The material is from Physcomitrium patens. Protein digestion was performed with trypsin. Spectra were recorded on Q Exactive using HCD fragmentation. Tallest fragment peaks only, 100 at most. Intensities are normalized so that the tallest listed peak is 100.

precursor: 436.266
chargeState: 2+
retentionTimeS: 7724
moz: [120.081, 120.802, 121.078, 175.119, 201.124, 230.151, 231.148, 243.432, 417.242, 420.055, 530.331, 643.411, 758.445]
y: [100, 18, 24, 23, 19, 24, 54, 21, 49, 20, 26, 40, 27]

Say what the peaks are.
417.242  y3
643.411  y5
758.445  y6
530.331  y4
175.119  y1
201.124  a2

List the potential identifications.
1. LDLLIER: high, 90%
2. DLLLLER: very low, 5%
Different peptides fit this precursor.

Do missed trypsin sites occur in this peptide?
No missed sites.

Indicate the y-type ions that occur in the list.
y1, y3, y4, y5 and y6.